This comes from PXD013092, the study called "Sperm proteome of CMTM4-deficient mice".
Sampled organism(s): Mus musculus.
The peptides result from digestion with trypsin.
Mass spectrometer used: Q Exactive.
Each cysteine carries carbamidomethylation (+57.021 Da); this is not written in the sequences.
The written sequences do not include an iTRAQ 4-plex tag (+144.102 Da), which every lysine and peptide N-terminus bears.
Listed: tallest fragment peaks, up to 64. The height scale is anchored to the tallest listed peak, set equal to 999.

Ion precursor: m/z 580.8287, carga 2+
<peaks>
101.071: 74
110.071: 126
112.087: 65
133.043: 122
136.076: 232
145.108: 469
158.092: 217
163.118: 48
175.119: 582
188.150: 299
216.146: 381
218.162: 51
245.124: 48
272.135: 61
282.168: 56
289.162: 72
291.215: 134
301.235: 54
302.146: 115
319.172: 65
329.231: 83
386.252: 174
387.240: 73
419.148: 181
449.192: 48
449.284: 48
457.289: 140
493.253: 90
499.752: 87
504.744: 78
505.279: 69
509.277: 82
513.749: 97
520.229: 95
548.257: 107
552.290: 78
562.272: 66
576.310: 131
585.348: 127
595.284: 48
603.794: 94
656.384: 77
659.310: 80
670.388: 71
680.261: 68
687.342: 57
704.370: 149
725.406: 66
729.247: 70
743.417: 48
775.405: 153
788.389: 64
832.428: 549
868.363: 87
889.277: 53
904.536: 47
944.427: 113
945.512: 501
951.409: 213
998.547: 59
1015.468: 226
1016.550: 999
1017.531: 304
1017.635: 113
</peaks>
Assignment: ALGAQASVGSR
Confidence in the match: 99%
Lower-ranked matches: none
Calculated monoisotopic mass: 1159.6431 Da; Precursor mass error: -0.2 ppm; Matched intensity: 49%; Backbone bonds with an ion: 9 of 10; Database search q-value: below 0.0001; From protein: BRISC and BRCA1-A complex member 1 (Babam1, Q3UI43); Residues: 42-52; Observed mass: 1159.643 Da; Residues whose order the peaks leave open: G9-S10
Peak identities: y1 at 175.119, y3 at 319.172, y6 at 576.310, y7 at 704.370, y8 at 775.405, y9 at 832.428, y10 at 945.512, b1 at 216.146, b2 at 329.231, b3 at 386.252, b4 at 457.289, b5 at 585.348, b6 at 656.384, b7 at 743.417, y1-NH3 at 158.092, y2-NH3 at 245.124, y3-NH3 at 302.146, y7-NH3 at 687.342, b7-H2O at 725.406, a1 at 188.150, a2 at 301.235, imm. Q at 101.071, imm. R-NH3 at 112.087, whole tag at 145.108